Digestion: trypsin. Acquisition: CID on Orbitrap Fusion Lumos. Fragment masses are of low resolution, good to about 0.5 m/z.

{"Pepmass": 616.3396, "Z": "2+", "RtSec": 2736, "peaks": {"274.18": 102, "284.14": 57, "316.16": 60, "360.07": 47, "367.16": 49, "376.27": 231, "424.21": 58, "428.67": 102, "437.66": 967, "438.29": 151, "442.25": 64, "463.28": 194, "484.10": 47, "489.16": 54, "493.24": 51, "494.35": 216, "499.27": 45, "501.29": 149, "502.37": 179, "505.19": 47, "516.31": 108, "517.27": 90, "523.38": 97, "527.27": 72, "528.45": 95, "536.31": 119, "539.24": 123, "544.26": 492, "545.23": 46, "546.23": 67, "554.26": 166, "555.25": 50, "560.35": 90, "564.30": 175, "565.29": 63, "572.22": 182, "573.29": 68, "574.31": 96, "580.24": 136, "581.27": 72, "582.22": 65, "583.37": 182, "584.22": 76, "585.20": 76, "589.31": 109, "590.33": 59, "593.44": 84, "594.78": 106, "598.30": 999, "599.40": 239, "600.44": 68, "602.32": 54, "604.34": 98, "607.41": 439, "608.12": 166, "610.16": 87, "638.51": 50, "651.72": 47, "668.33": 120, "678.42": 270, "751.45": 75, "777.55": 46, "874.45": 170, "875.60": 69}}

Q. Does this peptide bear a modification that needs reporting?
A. Yes, the peptide has a TMT 6/10/11-plex tag on K9.

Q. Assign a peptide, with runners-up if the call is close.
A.
* EDLPVNTSK[TMT6plex]: confident

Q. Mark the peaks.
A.
m/z 376.27: y1
m/z 437.66: y6++
m/z 463.28: y2
m/z 494.35: y7++
m/z 536.31: b5-H2O
m/z 554.26: b5
m/z 555.25: b5 13C
m/z 564.30: y3
m/z 565.29: y3 13C
m/z 607.41: precursor-H2O++
m/z 668.33: b6
m/z 678.42: y4
m/z 777.55: y5
m/z 874.45: y6
m/z 875.60: y6 13C

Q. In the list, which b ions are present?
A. b5 and b6.

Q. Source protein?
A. Protein LYRIC (MTDH, Q86UE4), residues 471 to 479.

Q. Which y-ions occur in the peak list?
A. y1, y2, y3, y4, y5, y6 and y7.

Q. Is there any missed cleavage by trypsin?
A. No missed sites.